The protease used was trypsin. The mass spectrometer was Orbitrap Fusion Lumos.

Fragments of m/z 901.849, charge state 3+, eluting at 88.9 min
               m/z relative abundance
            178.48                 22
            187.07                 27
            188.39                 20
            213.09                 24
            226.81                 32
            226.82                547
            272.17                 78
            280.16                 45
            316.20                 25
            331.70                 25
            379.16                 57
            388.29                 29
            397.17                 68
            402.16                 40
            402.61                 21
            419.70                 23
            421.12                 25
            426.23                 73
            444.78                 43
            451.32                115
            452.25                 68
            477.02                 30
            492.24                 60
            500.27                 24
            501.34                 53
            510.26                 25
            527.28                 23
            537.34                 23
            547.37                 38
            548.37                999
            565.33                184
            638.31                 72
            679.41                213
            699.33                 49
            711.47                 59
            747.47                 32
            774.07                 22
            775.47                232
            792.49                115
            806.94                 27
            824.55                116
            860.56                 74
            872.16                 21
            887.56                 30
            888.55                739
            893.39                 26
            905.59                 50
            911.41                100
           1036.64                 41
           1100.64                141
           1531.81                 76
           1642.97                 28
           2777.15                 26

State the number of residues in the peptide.
The peptide is 19 residues long.

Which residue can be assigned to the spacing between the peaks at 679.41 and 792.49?
The match is leucine or isoleucine (L/I): gap 113.08, residue mass 113.08.

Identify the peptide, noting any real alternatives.
- (+304.21)-M(+15.99)LPLIPDPSLQSGEILMPK(+304.21): 99%

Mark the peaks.
y2 = 548.37; b5 = 888.55; b4 = 775.47; y3 = 679.41; b2 = 565.33; b7 = 1100.64; b5-CH4SO = 824.55; y4 = 792.49; y1 = 451.32; a5 = 860.56; internal-PSLQ = 426.23; internal-PDPSLQ = 638.31; b1 = 452.25; internal-PDPS = 397.17; b4-CH4SO = 711.47; b2-CH4SO = 501.34; y5 = 905.59; y5-NH3++ = 444.78; b7-CH4SO = 1036.64; internal-QSGE = 402.16; a4 = 747.47; internal-GE = 187.07; internal-PDPSL = 510.26; y3-NH3++ = 331.70; internal-PD = 213.09; a2 = 537.34

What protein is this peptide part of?
Uncharacterized protein (Bd2683, Q6MJT5), residues 364 to 382.